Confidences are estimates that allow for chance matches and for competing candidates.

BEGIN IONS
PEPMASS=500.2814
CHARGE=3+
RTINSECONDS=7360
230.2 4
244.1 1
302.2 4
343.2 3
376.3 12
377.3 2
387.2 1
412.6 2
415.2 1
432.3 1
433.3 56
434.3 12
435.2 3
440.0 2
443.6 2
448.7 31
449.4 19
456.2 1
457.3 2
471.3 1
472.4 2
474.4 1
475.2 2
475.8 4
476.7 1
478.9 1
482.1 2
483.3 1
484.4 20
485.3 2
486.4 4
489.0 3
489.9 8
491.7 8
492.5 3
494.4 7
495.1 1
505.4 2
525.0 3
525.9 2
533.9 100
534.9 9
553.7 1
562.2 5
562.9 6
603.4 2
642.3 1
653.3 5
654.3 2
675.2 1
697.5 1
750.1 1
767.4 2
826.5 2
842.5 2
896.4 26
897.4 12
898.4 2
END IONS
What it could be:
1. (tmt)-M(ox)YLNEVAGK(tmt), 99%
Mods: a TMT 6/10/11-plex tag on the N-terminus, oxidation on M1 and a TMT 6/10/11-plex tag on K9 | Monoisotopic mass: 1497.8267 Da | Error: -2.9 ppm | Share of listed intensity explained: 65% | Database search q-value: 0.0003 | Organism: Rattus norvegicus | Cleavage: one end was not made by the enzyme
Fragment ions:
ion	m/z
y4++	302.2
y1	376.3
y2	433.3
y2 M+1	434.3
b5++	448.7
y3-H2O	486.4
p-H2O+++	494.4
b7++	533.9
y4	603.4
b3	653.3
b3 M+1	654.3
b5	896.4
b5 M+1	897.4

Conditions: The sample material stems from Rattus norvegicus. Recorded for this sample: strain: Han Wistar (RjHan:WI); time: 12 weeks on diet; diet: CDAA and CSAA animals mixed in one TMT plex. The protein sample was treated with trypsin for digestion. The measurements used Orbitrap Fusion Lumos as the mass spectrometer and CID for fragmentation. The fragment scans are low resolution (about ±0.5 m/z).